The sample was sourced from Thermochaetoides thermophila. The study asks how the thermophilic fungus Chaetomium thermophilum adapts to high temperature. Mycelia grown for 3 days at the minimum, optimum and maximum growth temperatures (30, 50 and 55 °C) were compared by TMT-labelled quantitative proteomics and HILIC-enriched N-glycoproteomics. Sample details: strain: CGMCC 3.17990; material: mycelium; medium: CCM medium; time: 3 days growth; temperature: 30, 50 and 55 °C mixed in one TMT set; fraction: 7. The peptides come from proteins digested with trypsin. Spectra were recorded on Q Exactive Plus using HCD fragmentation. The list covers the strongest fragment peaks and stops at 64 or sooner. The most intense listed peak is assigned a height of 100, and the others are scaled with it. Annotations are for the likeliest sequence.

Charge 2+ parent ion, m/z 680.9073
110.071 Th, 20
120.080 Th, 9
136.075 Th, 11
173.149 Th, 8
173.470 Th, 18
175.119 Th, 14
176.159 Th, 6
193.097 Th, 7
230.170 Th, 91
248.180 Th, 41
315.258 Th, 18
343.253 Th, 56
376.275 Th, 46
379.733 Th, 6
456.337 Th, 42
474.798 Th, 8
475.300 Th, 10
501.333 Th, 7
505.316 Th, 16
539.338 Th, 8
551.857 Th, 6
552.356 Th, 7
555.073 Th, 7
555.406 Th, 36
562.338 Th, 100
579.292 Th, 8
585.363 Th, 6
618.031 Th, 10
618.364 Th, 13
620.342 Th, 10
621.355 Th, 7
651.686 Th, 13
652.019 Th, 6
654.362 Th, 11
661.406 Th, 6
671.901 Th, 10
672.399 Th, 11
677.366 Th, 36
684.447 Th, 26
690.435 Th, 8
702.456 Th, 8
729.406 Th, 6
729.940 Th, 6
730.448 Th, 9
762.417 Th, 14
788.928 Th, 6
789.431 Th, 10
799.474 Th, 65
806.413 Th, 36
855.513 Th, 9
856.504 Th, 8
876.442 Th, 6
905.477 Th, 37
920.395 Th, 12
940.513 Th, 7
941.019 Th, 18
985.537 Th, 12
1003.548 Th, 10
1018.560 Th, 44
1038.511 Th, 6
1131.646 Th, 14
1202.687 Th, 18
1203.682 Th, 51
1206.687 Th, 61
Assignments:
230.170,tag ion
315.258,a1+
343.253,b1+
376.275,y1+
456.337,b2+
505.316,y2+
555.406,b3+
562.338,y3+
671.901,precursor-H2O++
672.399,precursor-NH3++
677.366,y4+
684.447,b4+
799.474,b5+
806.413,y5+
905.477,y6+
985.537,b7+
1018.560,y7+
Candidate sequences:
1. [+229.1629]-LLVEN[+0.9840]GEK[+229.1629]	firm, 99%
Formula: C55[13C]8H107N11[15N]2O19
Calculated monoisotopic mass: 1359.8015 Da
Mass error: -1.1 ppm
Bonds covered: 7 of 7
Organism: Chaetomium thermophilum
Residues whose order the peaks leave open: none